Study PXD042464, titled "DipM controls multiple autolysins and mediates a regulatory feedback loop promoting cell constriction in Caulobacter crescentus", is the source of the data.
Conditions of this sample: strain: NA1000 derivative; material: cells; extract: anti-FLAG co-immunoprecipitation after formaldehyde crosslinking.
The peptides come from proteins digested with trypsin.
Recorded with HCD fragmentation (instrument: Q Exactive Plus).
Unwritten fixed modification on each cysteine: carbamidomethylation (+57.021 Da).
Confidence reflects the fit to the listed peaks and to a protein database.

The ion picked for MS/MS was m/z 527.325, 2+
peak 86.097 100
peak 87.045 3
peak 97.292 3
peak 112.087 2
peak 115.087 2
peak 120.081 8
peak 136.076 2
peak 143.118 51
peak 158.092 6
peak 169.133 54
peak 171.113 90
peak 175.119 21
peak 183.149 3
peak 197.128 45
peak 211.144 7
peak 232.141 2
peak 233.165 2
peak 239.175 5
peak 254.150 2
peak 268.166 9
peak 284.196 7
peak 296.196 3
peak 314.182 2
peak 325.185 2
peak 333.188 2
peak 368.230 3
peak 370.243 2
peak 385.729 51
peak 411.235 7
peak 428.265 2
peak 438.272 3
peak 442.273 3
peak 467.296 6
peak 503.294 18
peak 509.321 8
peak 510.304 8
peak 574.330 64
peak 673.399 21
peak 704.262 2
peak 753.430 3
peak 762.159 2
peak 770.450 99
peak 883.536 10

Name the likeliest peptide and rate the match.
{"AVLPVAGLGTR": 0.99}

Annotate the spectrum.
86.10 -> Imm-L/I; 112.09 -> Imm-R-NH3; 143.12 -> a2; 158.09 -> y1-NH3; 169.13 -> PV-CO internal; 171.11 -> b2; 175.12 -> y1; 183.15 -> LP-CO internal; 197.13 -> PV internal; 211.14 -> LP internal; 268.17 -> PVA internal; 284.20 -> b3; 325.19 -> PVAG internal; 333.19 -> y3; 385.73 -> y8 2+; 428.27 -> y4-H2O; 438.27 -> PVAGL internal; 442.27 -> y9 2+; 503.29 -> y5; 574.33 -> y6; 673.40 -> y7; 753.43 -> y8-NH3; 770.45 -> y8; 883.54 -> y9

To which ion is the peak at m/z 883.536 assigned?
That peak, m/z 883.536, is y9: the last 9 residues (LPVAGLGTR), charge 1+.

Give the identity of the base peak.
At m/z 86.097: Imm-L/I, corresponding to the immonium ion of leucine or isoleucine.

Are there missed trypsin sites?
Missed sites: 0.

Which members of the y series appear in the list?
y1, y3, y5, y6, y7, y8 and y9.